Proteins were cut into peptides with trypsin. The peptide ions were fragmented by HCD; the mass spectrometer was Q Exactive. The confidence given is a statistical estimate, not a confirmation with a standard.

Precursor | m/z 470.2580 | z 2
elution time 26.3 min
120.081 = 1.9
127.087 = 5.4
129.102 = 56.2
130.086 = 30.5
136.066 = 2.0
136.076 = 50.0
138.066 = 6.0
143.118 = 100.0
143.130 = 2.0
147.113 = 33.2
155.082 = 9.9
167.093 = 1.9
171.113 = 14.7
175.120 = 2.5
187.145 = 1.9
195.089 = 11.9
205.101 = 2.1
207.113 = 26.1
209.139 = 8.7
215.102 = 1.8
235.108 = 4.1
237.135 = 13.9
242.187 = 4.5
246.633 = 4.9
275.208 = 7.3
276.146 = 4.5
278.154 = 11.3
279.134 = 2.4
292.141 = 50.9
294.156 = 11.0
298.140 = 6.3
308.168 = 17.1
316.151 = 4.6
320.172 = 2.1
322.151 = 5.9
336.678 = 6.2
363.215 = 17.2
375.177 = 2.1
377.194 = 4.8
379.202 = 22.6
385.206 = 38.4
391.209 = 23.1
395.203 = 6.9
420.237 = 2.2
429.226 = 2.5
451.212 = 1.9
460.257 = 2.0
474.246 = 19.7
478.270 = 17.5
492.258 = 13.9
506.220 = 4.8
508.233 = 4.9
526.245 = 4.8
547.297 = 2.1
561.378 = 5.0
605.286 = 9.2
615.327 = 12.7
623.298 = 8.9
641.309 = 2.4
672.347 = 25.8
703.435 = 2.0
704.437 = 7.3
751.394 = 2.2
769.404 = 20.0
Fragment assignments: 127.087 -> int. PG-CO; 129.102 -> y1-H2O; 130.086 -> y1-NH3; 143.118 -> a2; 147.113 -> y1; 155.082 -> int. PG; 167.093 -> int. GH-CO; 171.113 -> b2; 195.089 -> int. GH; 209.139 -> int. HV-CO; 237.135 -> int. HV; 278.154 -> y2; 292.141 -> int. PGH; 294.156 -> int. GHV; 308.168 -> y5++; 336.678 -> y6++; 379.202 -> y3; 385.206 -> y7++; 391.209 -> int. VPGH; 395.203 -> int. GHVT; 460.257 -> y4-H2O; 478.270 -> y4; 492.258 -> int. PGHVT; 615.327 -> y5; 623.298 -> int. PGHVTM; 672.347 -> y6; 751.394 -> y7-H2O; 769.404 -> y7
Proposed peptides:
1) AVPGHVTMK (secure)
Observed mass: 938.501 Da